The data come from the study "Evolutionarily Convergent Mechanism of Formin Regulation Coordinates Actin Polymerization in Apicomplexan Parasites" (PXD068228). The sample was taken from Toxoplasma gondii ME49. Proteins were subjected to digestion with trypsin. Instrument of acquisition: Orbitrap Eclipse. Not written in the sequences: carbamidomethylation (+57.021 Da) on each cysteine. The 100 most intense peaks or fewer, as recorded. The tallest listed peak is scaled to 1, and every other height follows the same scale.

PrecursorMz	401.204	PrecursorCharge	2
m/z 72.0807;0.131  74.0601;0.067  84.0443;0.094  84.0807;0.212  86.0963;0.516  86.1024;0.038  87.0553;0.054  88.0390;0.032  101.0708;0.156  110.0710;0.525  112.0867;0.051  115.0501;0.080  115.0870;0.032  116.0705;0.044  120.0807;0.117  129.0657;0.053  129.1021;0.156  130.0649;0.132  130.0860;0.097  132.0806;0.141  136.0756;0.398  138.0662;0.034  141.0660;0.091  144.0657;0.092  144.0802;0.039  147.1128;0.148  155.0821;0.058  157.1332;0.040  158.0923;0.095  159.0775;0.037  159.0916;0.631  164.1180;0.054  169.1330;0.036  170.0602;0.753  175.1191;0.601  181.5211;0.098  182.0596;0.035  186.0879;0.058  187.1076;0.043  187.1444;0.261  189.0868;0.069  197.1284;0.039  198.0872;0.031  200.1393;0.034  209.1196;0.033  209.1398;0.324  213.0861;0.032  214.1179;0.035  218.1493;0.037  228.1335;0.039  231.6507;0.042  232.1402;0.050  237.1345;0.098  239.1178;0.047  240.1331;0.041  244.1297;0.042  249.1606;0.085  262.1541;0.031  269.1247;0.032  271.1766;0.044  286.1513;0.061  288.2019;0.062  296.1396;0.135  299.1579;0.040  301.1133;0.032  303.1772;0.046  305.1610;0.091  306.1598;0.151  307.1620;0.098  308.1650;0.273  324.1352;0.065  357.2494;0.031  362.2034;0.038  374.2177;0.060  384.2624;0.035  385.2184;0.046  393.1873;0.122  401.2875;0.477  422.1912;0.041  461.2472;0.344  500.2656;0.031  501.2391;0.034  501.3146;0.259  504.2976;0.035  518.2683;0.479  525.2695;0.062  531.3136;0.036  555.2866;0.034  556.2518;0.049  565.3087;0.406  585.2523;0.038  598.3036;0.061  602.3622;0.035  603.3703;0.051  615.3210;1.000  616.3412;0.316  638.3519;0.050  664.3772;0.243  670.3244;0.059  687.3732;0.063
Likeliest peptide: WPGSAQR (prob. 99%)
Chemical formula: C35H52N12O10
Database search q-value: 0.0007
Protein: PDI family protein (TGME49_225790, A0A125YFI4)
Location: 164-170
Observed mass: 800.393 Da
Assignments: 84.0443: imm(Q-NH3); 101.0708: imm(Q); 112.0867: imm(R-NH3); 158.0923: y_1-NH3; 159.0916: imm(W); 175.1191: y_1; 286.1513: y_2-NH3; 299.1579: y_6-H2O++; 303.1772: y_2; 308.1650: y_6++; 374.2177: y_3; 461.2472: y_4; 501.2391: y_5-NH3; 518.2683: y_5; 615.3210: y_6